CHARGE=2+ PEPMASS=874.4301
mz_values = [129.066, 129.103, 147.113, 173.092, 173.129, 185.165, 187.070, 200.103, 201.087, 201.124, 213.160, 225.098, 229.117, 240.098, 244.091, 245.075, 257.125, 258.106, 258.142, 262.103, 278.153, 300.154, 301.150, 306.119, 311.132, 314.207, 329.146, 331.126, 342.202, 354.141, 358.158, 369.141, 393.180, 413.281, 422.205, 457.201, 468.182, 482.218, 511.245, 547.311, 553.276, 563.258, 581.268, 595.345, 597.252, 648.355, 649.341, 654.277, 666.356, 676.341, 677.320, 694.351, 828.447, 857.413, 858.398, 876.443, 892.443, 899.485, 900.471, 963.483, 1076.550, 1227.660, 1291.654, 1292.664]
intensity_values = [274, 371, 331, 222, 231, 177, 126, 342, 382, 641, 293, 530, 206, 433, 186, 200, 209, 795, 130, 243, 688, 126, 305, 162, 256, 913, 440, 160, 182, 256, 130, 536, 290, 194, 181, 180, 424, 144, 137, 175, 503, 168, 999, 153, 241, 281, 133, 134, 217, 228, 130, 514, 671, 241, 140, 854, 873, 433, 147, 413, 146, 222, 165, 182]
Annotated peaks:
mz,ion
129.103,y1-H2O
147.113,y1
173.092,a2
201.087,b2
240.098,b3-H2O
257.125,internal GAQ
258.106,b3
258.142,y2-H2O
301.150,a4
311.132,b4-H2O
329.146,b4
457.201,b5
547.311,y5
648.355,y6
654.277,b8-H2O
828.447,y8-CH4SO
892.443,y8
899.485,y9-CH4SO
963.483,y9
1076.550,y10
1227.660,y13-CH4SO
1291.654,y13
1292.664,y13 M+1
Putative peptide: AEGAQGGTIAPM[+15.9949]TGTIEK [0.98]
PTMs: oxidation on M12
Elemental formula: C72H122N20O28S
Calculated mass: 1746.8458 Da
Mass error: -0.1 ppm
Backbone bonds with an ion: 10 of 17
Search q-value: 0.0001
From protein: Methylcrotonoyl-CoA carboxylase subunit alpha, mitochondrial (Mccc1, Q99MR8)
Residues: 638-655
Species: Mus musculus
Precursor neutral mass: 1746.846 Da
Termini: one end was not made by the enzyme

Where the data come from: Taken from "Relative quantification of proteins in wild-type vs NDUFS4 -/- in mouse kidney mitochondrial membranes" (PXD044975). Species sampled: Mus musculus. Proteolytic enzyme: trypsin. The instrument was Q Exactive HF, and the fragmentation method was HCD.